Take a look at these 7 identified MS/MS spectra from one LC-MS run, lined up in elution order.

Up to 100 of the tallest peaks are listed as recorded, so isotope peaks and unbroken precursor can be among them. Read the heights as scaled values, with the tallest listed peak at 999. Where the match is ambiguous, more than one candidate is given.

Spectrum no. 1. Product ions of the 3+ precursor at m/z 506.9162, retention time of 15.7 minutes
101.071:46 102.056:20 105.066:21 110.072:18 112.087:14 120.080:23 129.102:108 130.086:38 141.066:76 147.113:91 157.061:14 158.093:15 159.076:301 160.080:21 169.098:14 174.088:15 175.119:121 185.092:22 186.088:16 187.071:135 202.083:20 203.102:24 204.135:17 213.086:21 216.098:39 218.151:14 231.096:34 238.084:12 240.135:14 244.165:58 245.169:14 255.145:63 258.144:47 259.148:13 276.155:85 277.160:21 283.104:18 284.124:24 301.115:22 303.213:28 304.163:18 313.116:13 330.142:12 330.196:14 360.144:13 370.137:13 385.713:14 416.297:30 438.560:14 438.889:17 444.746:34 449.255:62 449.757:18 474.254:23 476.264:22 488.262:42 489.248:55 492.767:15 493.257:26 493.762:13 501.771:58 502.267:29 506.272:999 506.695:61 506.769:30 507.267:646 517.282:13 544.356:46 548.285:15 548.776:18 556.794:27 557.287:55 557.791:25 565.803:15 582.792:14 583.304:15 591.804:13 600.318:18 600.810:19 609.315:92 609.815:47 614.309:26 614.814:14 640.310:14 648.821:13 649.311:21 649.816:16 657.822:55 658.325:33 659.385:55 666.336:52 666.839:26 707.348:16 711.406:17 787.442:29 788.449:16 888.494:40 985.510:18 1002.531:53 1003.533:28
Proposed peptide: DANSQNTQDQLKR via the M+1 peak
Confidence: 99%
Chemical formula: C59H100N22O25
Calculated monoisotopic mass: 1516.7230 Da
Backbone bonds with an ion: 11 of 12
Marked peaks: 101.071 immonium Q, 112.087 immonium R-NH3, 158.093 y1-NH3, 159.076 a2, 160.080 a2 isotope, 174.088 int. NS-CO, 175.119 y1, 186.088 int. AN, 187.071 b2, 202.083 int. NS, 216.098 int. SQ, 283.104 b3-H2O, 301.115 b3, 303.213 y2, 330.142 int. NSQ, 330.196 y5++, 370.137 b4-H2O, 385.713 y6-NH3++, 416.297 y3, 444.746 y7++, 492.767 y8-H2O++, 493.257 y8-NH3++, 493.762 y8-NH3++ isotope, 501.771 y8++, 544.356 y4, 556.794 y9-H2O++, 557.287 y9-NH3++, 557.791 y9-NH3++ isotope, 565.803 y9++, 609.315 y10++, 609.815 y10++ isotope, 657.822 y11-NH3++, 658.325 y11-NH3++ isotope, 659.385 y5, 666.336 y11++, 666.839 y11++ isotope, 787.442 y6, 788.449 y6 isotope, 888.494 y7, 985.510 y8-NH3, 1002.531 y8, 1003.533 y8 isotope

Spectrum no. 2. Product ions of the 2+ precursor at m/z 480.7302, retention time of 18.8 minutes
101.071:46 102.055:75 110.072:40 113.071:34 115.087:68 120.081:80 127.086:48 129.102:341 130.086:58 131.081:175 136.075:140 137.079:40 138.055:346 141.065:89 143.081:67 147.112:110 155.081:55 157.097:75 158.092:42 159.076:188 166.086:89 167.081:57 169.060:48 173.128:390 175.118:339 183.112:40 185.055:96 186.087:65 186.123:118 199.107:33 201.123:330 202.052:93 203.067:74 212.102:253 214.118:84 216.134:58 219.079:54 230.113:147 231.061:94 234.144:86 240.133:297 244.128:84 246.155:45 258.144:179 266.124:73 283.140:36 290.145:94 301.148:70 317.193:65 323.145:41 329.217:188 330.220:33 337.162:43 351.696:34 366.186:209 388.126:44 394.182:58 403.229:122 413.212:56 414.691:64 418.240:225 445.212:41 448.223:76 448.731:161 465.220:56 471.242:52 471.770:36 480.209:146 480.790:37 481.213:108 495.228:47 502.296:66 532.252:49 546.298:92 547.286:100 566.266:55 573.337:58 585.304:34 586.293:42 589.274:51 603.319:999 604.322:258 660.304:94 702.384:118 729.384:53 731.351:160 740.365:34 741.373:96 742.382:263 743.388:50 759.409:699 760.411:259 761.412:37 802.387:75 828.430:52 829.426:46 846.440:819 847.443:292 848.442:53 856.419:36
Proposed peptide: ASAAAGHQTF
Confidence: 90%
Chemical formula: C41H61N13O14
Calculated monoisotopic mass: 959.4461 Da
Backbone bonds with an ion: 8 of 9
Marked peaks: 101.071 immonium Q, 110.072 immonium H, 120.081 immonium F, 131.081 a2, 141.065 b2-H2O, 159.076 b2, 166.086 y1, 212.102 b3-H2O, 230.113 b3, 283.140 b4-H2O, 301.148 b4, 445.212 y9++, 532.252 y4, 566.266 b7, 589.274 y5, 660.304 y6, 731.351 y7, 802.387 y8

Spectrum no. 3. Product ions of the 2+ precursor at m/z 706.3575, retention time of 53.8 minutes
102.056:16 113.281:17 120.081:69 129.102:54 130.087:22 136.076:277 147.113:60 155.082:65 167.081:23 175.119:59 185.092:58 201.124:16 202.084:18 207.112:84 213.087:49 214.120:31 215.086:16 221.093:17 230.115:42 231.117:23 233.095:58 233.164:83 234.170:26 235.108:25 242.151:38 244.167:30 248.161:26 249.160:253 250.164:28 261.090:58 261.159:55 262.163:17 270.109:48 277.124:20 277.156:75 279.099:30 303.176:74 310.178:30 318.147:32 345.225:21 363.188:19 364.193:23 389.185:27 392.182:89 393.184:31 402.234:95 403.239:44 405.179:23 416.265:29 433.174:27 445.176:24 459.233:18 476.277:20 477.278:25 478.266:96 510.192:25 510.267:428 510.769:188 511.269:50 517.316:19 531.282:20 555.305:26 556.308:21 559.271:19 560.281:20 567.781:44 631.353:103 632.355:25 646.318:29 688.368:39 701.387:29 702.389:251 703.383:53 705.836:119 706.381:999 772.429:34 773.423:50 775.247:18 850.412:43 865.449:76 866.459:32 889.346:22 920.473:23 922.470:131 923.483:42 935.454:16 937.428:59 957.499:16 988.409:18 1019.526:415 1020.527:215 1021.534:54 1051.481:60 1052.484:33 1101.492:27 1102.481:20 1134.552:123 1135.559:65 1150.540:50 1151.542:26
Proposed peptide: LYDPGYANTAAVR via the M+1 peak
Confidence: 99%
Chemical formula: C63H95N17O20
Calculated monoisotopic mass: 1409.6939 Da
Backbone bonds with an ion: 9 of 12
Marked peaks: 136.076 immonium Y, 155.082 int. PG, 175.119 y1, 185.092 int. DP-CO, 207.112 int. YA-CO, 213.087 int. DP, 221.093 int. GY, 235.108 int. YA, 242.151 int. AAV, 249.160 a2, 250.164 a2 isotope, 270.109 int. DPG, 277.156 b2, 279.099 int. YD, 318.147 int. PGY, 345.225 y3, 389.185 int. PGYA, 392.182 b3, 393.184 b3 isotope, 416.265 y4, 433.174 int. YDPG, 510.267 y10++, 510.769 y10++ isotope, 511.269 y10++ 2nd isotope, 559.271 y11-NH3++, 567.781 y11++, 631.353 y6, 632.355 y6 isotope, 702.389 y7, 865.449 y8, 866.459 y8 isotope, 922.470 y9, 1019.526 y10, 1020.527 y10 isotope, 1021.534 y10 2nd isotope, 1134.552 y11, 1135.559 y11 isotope

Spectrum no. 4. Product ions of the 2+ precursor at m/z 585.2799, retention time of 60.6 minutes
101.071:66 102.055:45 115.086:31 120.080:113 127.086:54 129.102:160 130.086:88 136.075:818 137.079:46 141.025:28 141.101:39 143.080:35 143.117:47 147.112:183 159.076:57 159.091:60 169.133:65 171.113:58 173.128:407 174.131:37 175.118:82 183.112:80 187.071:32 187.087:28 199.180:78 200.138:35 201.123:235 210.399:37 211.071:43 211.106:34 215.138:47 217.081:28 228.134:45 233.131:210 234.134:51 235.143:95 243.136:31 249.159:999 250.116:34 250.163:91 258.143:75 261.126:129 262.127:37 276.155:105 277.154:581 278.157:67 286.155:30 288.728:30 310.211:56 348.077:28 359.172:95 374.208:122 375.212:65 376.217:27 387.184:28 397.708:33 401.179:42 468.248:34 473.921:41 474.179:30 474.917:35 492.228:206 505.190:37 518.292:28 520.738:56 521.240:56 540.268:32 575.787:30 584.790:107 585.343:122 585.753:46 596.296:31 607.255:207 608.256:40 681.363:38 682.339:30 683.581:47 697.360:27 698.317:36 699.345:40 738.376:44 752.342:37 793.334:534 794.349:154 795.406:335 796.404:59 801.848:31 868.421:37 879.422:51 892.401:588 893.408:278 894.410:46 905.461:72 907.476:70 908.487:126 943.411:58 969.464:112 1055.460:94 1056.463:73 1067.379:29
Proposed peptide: LYVWDSEEK via the M+1 peak
Confidence: 99%
Chemical formula: C54H77N11O18
Calculated monoisotopic mass: 1167.5448 Da
Backbone bonds with an ion: 7 of 8
Marked peaks: 102.055 immonium E, 129.102 y1-H2O, 130.086 y1-NH3, 136.075 immonium Y, 137.079 immonium Y isotope, 147.112 y1, 159.091 immonium W, 217.081 int. SE, 249.159 a2, 250.163 a2 isotope, 258.143 y2-H2O, 276.155 y2, 277.154 b2, 278.157 b2 isotope, 286.155 int. VW, 387.184 y3-H2O, 401.179 int. VWD, 492.228 y4, 607.255 y5, 608.256 y5 isotope, 793.334 y6, 892.401 y7, 893.408 y7 isotope, 894.410 y7 2nd isotope, 1055.460 y8, 1056.463 y8 isotope

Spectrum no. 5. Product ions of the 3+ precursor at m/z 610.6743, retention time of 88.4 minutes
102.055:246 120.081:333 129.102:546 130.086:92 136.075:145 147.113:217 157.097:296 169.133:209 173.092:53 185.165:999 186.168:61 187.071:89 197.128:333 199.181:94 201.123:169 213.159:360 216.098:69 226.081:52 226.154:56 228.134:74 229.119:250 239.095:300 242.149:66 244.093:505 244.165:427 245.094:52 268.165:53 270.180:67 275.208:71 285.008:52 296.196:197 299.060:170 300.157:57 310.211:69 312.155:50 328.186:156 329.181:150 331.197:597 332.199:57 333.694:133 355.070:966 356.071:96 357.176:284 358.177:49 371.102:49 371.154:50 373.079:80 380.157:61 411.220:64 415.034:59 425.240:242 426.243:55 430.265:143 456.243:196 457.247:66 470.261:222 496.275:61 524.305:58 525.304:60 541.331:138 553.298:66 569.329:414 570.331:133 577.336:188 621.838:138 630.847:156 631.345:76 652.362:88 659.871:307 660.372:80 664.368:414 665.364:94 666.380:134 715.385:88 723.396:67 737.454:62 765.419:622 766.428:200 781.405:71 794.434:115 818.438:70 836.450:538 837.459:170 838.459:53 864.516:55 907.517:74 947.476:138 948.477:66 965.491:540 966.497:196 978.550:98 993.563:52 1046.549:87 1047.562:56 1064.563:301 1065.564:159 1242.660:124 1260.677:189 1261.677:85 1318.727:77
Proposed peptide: LVDAGLPVVEATSFVSPK via the M+1 peak
Confidence: 99%
Chemical formula: C84H137N19O26
Calculated monoisotopic mass: 1827.9982 Da
Backbone bonds with an ion: 15 of 17
Marked peaks: 102.055 immonium E, 120.081 immonium F, 129.102 y1-H2O, 130.086 y1-NH3, 147.113 y1, 157.097 y3-H2O++, 169.133 int. PV-CO, 173.092 int. AT, 185.165 a2, 186.168 a2 isotope, 187.071 int. DA, 197.128 int. PV, 201.123 int. VE-CO, 213.159 b2, 226.154 y2-H2O, 229.119 int. VE, 242.149 int. AGL, 244.093 int. DAG, 244.165 y2, 245.094 int. DAG isotope, 268.165 int. GLP, 296.196 int. PVV, 300.157 int. VEA, 310.211 int. LPV, 328.186 b3, 331.197 y3, 332.199 y3 isotope, 357.176 int. DAGL, 358.177 int. DAGL isotope, 425.240 int. PVVE, 426.243 int. PVVE isotope, 430.265 y4, 456.243 b5, 457.247 b5 isotope, 496.275 int. PVVEA, 541.331 a6, 569.329 b6, 570.331 b6 isotope, 577.336 y5, 621.838 y12-H2O++, 630.847 y12++, 631.345 y12++ isotope, 664.368 y6, 666.380 b7, 765.419 y7, 766.428 y7 isotope, 818.438 y8-H2O, 836.450 y8, 837.459 y8 isotope, 838.459 y8 2nd isotope, 864.516 b9, 947.476 y9-H2O, 948.477 y9-H2O isotope, 965.491 y9, 966.497 y9 isotope, 993.563 b10, 1046.549 y10-H2O, 1064.563 y10, 1065.564 y10 isotope, 1242.660 y12-H2O, 1260.677 y12, 1261.677 y12 isotope

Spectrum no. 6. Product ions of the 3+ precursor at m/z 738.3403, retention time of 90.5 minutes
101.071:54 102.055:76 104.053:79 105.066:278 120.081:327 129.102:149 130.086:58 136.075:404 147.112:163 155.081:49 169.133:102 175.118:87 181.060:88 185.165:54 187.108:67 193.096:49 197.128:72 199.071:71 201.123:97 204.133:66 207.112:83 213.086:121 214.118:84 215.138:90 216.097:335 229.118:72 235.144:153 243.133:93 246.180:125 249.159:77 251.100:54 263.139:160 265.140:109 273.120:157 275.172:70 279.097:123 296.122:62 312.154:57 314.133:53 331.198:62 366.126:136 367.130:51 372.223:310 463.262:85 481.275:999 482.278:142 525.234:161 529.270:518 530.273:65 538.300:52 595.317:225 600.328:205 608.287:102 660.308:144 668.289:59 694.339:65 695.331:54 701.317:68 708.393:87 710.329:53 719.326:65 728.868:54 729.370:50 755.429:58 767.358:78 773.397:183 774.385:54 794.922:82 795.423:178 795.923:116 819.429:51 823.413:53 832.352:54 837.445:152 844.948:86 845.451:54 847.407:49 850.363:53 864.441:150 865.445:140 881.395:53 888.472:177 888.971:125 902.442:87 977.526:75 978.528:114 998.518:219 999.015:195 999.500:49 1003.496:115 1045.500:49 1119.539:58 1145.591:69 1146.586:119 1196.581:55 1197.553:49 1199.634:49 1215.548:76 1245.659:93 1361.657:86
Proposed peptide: ETM[Oxidation]LEVMFPDTELMPGAER via the M+1 peak
Confidence: 99%
Chemical formula: C94H150N22O33S3
Calculated monoisotopic mass: 2210.9898 Da
Backbone bonds with an ion: 9 of 18
Marked peaks: 102.055 a1, 104.053 immonium M, 120.081 immonium F, 175.118 y1, 213.086 b2-H2O, 265.140 y5++, 314.133 b3-CH4SO, 529.270 y5, 530.273 y5 isotope, 608.287 y11++, 660.308 y6, 701.317 b6-H2O, 719.326 b6, 773.397 y7, 832.352 b7-H2O, 850.363 b7, 902.442 y8, 1003.496 y9, 1197.553 y11-H2O, 1215.548 y11

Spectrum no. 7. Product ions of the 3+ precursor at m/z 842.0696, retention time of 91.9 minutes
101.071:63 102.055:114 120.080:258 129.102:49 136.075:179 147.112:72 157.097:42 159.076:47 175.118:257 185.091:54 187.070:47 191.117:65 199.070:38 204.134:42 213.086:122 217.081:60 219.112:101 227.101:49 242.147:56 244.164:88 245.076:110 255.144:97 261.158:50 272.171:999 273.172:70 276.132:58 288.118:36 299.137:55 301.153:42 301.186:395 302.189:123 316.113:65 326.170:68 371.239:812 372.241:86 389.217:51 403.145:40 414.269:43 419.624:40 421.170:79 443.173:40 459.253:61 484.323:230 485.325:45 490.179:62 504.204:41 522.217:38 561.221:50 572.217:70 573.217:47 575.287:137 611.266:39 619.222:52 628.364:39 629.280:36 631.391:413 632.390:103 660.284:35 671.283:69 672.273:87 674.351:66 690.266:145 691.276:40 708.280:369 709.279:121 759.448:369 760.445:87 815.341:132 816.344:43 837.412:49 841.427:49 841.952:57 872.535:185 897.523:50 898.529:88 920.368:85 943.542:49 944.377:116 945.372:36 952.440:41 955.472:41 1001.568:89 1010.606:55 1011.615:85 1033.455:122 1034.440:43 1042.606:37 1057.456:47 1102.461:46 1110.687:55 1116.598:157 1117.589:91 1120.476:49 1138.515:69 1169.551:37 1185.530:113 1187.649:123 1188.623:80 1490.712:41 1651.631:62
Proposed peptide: FASDTGEPDLSSEADELQFIVPR via the M+1 peak
Confidence: 99%
Chemical formula: C110H167N27O41
Calculated monoisotopic mass: 2522.1813 Da
Backbone bonds with an ion: 15 of 22
Marked peaks: 101.071 immonium Q, 102.055 immonium E, 120.080 immonium F, 159.076 int. AS, 175.118 y1, 185.091 int. PD-CO, 187.070 int. GE, 191.117 a2, 199.070 int. DT-H2O, 213.086 int. PD, 217.081 int. DT, 219.112 b2, 227.101 int. EP, 242.147 int. LQ, 245.076 int. DE, 255.144 y2-NH3, 261.158 int. FI, 272.171 y2, 273.172 y2 isotope, 276.132 int. QF, 288.118 int. TGE, 316.113 int. EAD, 326.170 int. PDL, 371.239 y3, 372.241 y3 isotope, 389.217 int. LQF, 403.145 int. DTGE, 421.170 b4, 484.323 y4, 485.325 y4 isotope, 504.204 b5-H2O, 522.217 b5, 631.391 y5, 632.390 y5 isotope, 690.266 b7-H2O, 691.276 b7-H2O isotope, 708.280 b7, 709.279 b7 isotope, 759.448 y6, 760.445 y6 isotope, 872.535 y7, 920.368 b9, 1001.568 y8, 1102.461 b11-H2O, 1116.598 y9, 1120.476 b11

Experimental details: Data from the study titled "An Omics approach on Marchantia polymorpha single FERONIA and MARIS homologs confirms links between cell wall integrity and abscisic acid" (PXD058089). The sample was prepared from Marchantia polymorpha. Conditions of this sample: run type: fraction series; material: thallus with rhizoids; pooled conditions: Tak-1, Tak-2, Mpfer-1, Mpmri-1; extract: strong cation exchange fractionation; fraction: SCX fraction 5. The sample was digested using trypsin. Recorded with HCD fragmentation (instrument: Q Exactive Plus).